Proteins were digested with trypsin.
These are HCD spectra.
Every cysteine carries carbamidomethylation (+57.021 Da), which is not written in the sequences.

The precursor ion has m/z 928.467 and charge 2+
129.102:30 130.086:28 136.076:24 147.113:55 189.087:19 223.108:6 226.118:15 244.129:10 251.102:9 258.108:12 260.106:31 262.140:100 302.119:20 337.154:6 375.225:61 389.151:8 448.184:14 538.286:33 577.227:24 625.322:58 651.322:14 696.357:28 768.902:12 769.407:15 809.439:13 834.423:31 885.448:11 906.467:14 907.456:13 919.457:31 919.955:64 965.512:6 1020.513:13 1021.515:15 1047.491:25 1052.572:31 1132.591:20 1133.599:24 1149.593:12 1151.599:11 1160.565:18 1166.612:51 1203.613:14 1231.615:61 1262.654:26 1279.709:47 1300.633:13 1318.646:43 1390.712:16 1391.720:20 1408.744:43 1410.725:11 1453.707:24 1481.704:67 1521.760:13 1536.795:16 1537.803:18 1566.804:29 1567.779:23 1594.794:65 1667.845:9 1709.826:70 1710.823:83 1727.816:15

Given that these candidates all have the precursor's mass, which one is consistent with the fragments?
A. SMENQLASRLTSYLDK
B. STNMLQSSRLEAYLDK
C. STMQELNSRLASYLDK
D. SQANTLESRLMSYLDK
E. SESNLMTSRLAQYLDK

Answer: C

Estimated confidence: very strong, 99%
Fragment annotation: y1-H2O (129.102), y1-NH3 (130.086), imm. Y (136.076), y1 (147.113), b2 (189.087), internal-SY-CO (223.108), y2-H2O (244.129), internal-SY (251.102), internal-QE (258.108), internal-MQ (260.106), y2 (262.140), b3-H2O (302.119), y3 (375.225), internal-MQE (389.151), b4 (448.184), y4 (538.286), b5 (577.227), y5 (625.322), b12-NH3²⁺ (651.322), y6 (696.357), y13²⁺ (768.902), y13²⁺ isotope (769.407), y7 (809.439), y14²⁺ (834.423), precursor-H2O²⁺ (919.457), precursor-NH3²⁺ (919.955), b9 (1047.491), y9 (1052.572), y10-NH3 (1149.593), b10 (1160.565), y10 (1166.612), a11 (1203.613), b11 (1231.615), y11 (1279.709), b12-H2O (1300.633), b12 (1318.646), y12-H2O (1390.712), y12-NH3 (1391.720), y12 (1408.744), a13 (1453.707), b13 (1481.704), y13 (1536.795), y13 isotope (1537.803), a14 (1566.804), b14 (1594.794), y14 (1667.845), b15 (1709.826), b15 isotope (1710.823)